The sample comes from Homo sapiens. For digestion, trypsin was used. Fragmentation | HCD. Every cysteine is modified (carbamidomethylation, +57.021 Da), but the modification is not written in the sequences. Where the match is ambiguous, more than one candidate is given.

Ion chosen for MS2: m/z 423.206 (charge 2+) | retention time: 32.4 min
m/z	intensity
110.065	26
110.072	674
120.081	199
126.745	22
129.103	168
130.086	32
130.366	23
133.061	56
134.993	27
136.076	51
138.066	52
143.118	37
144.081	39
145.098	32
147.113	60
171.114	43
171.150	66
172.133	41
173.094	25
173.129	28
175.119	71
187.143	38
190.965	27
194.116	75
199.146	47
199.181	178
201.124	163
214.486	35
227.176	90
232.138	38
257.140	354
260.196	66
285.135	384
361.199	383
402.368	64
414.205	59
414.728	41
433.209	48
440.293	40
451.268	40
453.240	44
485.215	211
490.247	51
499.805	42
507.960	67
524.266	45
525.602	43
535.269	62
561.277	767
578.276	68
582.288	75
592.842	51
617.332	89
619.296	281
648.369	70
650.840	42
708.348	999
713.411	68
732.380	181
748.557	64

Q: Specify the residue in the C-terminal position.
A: R, arginine.

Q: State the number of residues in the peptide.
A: 6 residues long.

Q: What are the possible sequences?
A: HFAEWR
Match confidence: 95%

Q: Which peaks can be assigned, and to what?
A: [(708.35, "y5"), (561.28, "y4"), (110.07, "imm. H"), (285.14, "b2"), (361.20, "y2"), (257.14, "a2"), (485.22, "b4"), (120.08, "imm. F"), (175.12, "y1"), (414.21, "precursor-H2O^2"), (490.25, "y3")]

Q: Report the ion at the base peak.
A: m/z 708.348 corresponds to y5, i.e. the last 5 residues (FAEWR), charge 1+.

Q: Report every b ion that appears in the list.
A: b2 and b4.